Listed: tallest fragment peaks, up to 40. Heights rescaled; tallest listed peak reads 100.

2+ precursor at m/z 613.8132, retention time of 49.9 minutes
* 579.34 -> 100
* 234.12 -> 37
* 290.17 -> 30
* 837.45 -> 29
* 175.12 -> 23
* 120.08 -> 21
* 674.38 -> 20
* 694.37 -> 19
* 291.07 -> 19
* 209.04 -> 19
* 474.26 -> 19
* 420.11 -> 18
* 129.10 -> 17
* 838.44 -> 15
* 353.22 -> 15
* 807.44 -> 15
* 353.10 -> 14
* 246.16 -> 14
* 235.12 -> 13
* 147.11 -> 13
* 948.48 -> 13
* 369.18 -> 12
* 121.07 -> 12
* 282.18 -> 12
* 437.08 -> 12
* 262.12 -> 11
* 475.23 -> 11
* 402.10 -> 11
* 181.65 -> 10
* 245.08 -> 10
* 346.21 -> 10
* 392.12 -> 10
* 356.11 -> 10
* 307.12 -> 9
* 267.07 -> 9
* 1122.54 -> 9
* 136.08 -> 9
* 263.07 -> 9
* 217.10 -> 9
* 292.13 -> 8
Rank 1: NFQYTVQAQK
Certainty: 0.99
Also possible: none
Modifications: none | Precursor mass error: +2.2 ppm | From protein: Probable sulfate-binding lipoprotein SubI (subI, P71744) | Location: 286-295 | Organism: Mycobacterium tuberculosis | Neutral mass: 1225.612 Da | Stretches of unproven order: N1-F2, T5-V6, A8-Q9
Peak identities:
| m/z | ion |
|---|---|
| 147.11 | y1 |
| 346.21 | y3 |
| 474.26 | y4 |
| 674.38 | y6 |
| 837.45 | y7 |
| 262.12 | b2 |
| 129.10 | y1-H2O |
| 948.48 | y8-NH3 |
| 234.12 | a2 |
| 120.08 | imm F |
| 136.08 | imm Y |

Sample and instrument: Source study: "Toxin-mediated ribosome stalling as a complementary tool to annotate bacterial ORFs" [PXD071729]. This sample is of Mycobacterium tuberculosis H37Rv origin. Digestion protease: trypsin. The data come from Orbitrap Eclipse.